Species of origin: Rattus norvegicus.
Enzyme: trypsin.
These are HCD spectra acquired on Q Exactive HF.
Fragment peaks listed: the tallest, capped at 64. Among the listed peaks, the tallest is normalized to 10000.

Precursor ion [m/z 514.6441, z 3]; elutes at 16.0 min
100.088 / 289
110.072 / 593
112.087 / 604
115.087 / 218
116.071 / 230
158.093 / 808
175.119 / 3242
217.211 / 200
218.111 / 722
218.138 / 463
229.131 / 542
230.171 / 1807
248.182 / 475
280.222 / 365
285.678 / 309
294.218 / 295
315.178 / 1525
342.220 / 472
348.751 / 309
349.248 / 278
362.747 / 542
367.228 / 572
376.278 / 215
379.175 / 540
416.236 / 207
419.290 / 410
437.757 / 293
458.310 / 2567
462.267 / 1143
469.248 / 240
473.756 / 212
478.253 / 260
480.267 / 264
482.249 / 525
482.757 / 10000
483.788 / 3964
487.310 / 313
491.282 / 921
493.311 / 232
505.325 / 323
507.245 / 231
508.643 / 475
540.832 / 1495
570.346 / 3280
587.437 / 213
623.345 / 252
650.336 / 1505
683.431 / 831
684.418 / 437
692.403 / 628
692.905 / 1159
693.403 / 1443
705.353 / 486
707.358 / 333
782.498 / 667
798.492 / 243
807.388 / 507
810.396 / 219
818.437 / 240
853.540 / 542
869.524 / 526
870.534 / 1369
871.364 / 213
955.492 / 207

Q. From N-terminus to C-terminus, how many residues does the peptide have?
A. 9 residues.

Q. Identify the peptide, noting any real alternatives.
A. (+229.16)-K(+229.16)HLQDLSSR 0.99

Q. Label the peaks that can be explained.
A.
imm H: 110.072
imm R-17: 112.087
y1-17: 158.093
y1: 175.119
whole tag: 230.171
b1(2+): 294.218
b2(2+): 362.747
b3(2+): 419.290
y4: 462.267
y8-18(2+): 469.248
y8(2+): 478.253
p-18(3+): 508.643
b5(2+): 540.832
y6: 705.353
y7: 818.437
y8: 955.492

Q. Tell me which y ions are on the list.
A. y1, y4, y6, y7 and y8.

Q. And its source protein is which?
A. Alpha-2-macroglobulin receptor-associated protein (Lrpap1, Q99068), residues 343 to 351.

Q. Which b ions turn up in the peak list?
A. b1, b2, b3 and b5.

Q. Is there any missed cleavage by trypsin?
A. missed=1; after K1.